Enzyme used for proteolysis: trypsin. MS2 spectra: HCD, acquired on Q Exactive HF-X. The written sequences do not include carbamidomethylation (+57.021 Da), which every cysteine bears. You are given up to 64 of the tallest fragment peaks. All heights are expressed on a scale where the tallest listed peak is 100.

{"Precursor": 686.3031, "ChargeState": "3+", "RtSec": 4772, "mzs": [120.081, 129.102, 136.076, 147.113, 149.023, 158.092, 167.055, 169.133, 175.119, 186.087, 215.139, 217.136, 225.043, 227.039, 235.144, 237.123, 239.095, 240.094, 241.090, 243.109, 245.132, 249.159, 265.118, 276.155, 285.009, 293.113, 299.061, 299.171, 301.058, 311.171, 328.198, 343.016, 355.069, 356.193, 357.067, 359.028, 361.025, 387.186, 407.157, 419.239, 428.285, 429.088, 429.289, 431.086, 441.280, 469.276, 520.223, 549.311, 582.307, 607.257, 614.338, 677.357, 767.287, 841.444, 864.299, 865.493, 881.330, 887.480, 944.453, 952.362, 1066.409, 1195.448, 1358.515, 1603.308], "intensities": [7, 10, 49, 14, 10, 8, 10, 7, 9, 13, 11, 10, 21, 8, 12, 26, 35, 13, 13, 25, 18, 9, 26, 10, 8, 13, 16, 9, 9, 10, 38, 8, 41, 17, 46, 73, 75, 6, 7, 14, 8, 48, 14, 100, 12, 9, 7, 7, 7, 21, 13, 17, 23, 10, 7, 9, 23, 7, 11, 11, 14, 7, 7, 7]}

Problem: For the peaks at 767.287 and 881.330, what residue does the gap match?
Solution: Spacing 114.043 -> asparagine (N), residue mass 114.043.

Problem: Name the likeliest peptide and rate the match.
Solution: GGAGILMVYENANCSDEEK (near certain)

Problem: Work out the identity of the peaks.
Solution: 129.102 is y1-H2O | 136.076 is immonium Y | 147.113 is y1 | 158.092 is a3 | 186.087 is b3 | 243.109 is b4 | 276.155 is y2 | 299.171 is internal GAGI | 328.198 is a5 | 356.193 is b5 | 387.186 is y3-H2O | 407.157 is internal YEN | 441.280 is a6 | 469.276 is b6 | 520.223 is y4 | 582.307 is b7-H2O | 607.257 is y5 | 767.287 is y6 | 864.299 is y7-NH3 | 881.330 is y7 | 952.362 is y8 | 1066.409 is y9 | 1195.448 is y10 | 1358.515 is y11

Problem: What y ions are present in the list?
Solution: y1, y2, y4, y5, y6, y7, y8, y9, y10 and y11.

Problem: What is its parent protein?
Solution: 26S proteasome regulatory subunit RPN2 (A0A0F7SWE1), residues 990 to 1008.

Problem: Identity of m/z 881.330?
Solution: The peak at m/z 881.330 belongs to y7, i.e. the last 7 residues (NCSDEEK), charge 1+.

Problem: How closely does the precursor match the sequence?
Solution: The error is -0.1 ppm relative to the theoretical m/z of 686.3032.